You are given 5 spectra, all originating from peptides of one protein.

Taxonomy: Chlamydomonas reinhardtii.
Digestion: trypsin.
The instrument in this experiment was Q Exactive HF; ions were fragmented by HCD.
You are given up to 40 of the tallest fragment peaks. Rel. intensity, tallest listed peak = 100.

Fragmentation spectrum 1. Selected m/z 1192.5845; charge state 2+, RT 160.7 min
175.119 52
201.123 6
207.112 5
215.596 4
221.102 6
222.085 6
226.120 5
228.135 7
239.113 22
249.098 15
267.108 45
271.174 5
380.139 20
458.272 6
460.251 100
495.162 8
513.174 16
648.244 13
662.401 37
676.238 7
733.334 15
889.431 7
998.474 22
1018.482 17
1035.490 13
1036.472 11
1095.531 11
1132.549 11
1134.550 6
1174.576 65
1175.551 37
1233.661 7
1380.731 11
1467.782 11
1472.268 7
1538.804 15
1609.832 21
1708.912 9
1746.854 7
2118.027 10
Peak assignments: 175.119 (y1+ +R), 662.401 (y5+), 1233.661 (y11+), 1380.731 (y12+ +F), 1467.782 (y13+ +S), 1538.804 (y14+ +A), 1609.832 (y15+ +A), 1708.912 (y16+ +V), 2118.027 (y19+ +MDY), 267.108 (b2+ +HE), 513.174 (b4+ +MD), 676.238 (b5+ +Y), 733.334 (b13++), 271.174 (y2-NH3+), 249.098 (b2-H2O+), 380.139 (b3-H2O+), 495.162 (b4-H2O+), 239.113 (a2+), 648.244 (a5+), 228.135 (internal-VQ)
Putative IDs: {"HEMDYVAASFVQSAADVQFIR": "near certain, 99%"}

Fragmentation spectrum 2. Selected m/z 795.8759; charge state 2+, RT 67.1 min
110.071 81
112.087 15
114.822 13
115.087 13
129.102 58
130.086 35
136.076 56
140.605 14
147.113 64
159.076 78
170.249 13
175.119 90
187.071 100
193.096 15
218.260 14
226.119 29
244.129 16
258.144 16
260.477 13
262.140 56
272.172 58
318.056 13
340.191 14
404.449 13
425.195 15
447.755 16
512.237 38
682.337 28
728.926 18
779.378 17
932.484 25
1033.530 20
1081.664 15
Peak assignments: 147.113 (y1+ +K), 262.140 (y2+ +D), 512.237 (y4+ +SY), 682.337 (y6+ +GL), 932.484 (y8+ +HI), 1033.530 (y9+ +T), 187.071 (b2+ +DA), 129.102 (y1-H2O+), 130.086 (y1-NH3+), 244.129 (y2-H2O+), 159.076 (a2+), 258.144 (internal-GLS), 110.071 (Imm-H), 136.076 (Imm-Y)
Putative IDs: {"DAANGETHIGLSYDK": "near certain, 99%"}

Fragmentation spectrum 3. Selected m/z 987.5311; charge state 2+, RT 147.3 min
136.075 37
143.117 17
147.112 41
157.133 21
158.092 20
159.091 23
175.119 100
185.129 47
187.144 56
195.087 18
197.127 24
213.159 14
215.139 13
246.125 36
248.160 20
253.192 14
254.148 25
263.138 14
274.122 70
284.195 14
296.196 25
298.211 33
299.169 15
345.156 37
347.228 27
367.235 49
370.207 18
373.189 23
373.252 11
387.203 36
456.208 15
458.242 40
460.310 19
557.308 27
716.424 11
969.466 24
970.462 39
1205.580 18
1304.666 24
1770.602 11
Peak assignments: 147.112 (y1+ +K), 248.160 (y2+ +T), 347.228 (y3+ +V), 460.310 (y4+ +I), 716.424 (y7+ +AAN), 1205.580 (y12+), 1304.666 (y13+ +V), 185.129 (b2+ +LA), 298.211 (b3+ +L), 458.242 (b4+ +C(+57.02)), 157.133 (a2+), 299.169 (internal-ANI), 345.156 (internal-ALC(+57.02)), 370.207 (internal-AANI), 373.189 (internal-C(+57.02)LV), 387.203 (internal-LC(+57.02)L)
Putative IDs: {"LALC(+57.02)LVVSDTGEAANIVTK": "near certain, 98%"}

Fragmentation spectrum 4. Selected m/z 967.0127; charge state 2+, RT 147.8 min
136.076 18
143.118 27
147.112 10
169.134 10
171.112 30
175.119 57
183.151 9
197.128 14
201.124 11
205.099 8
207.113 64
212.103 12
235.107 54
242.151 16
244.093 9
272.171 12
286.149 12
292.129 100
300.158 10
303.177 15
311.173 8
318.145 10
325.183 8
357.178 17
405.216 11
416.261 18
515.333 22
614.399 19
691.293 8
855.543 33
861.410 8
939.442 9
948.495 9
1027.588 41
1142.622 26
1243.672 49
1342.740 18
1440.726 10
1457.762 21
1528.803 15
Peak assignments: 175.119 (y1+ +R), 303.177 (y2+ +Q), 416.261 (y3+ +L), 515.333 (y4+ +V), 614.399 (y5+ +V), 855.543 (y7+ +QI), 1027.588 (y9+ +GD), 1142.622 (y10+ +D), 1243.672 (y11+ +T), 1342.740 (y12+ +V), 1457.762 (y13+ +D), 1528.803 (y14+ +A), 235.107 (b2+ +SF), 292.129 (b3+ +G), 405.216 (b4+ +L), 286.149 (y2-NH3+), 1440.726 (y13-NH3+), 207.113 (a2+), 143.118 (internal-GL-CO), 171.112 (internal-GL), 201.124 (internal-VT), 205.099 (internal-FG), 242.151 (internal-QI), 244.093 (internal-DQ), 300.158 (internal-LAD), 357.178 (internal-DQI)
Putative IDs: {"SFGLADVTDGDQIVVLQR": "near certain, 99%"}

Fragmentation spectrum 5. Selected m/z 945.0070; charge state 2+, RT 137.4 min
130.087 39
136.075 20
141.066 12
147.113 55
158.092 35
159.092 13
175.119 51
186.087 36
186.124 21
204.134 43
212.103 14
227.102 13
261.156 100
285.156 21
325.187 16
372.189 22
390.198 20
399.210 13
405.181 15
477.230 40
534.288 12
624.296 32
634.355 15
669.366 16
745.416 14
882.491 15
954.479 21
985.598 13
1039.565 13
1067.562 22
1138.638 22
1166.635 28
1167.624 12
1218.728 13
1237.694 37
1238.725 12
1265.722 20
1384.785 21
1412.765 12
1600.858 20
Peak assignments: 147.113 (y1+ +K), 204.134 (y2+ +G), 261.156 (y3+ +G), 390.198 (y4+ +E), 477.230 (y5+ +S), 624.296 (y6+ +F), 745.416 (y14++), 186.087 (b2+ +NA), 285.156 (b3+ +V), 669.366 (b6+ +DIR), 954.479 (b9+ +PGM), 1067.562 (b10+ +I), 534.288 (b10++), 1166.635 (b11+ +V), 1412.765 (b13+ +VF), 130.087 (y1-NH3+), 186.124 (y2-H2O+), 372.189 (y4-H2O+), 158.092 (a2+), 1039.565 (a10+), 1138.638 (a11+), 1384.785 (a13+)
Putative IDs: {"NAVDIRPGMIVVFSEGGK": "near certain, 99%"}

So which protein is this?
Pyruvate kinase (CHLRE_05g234700v5, A0A2K3DST4).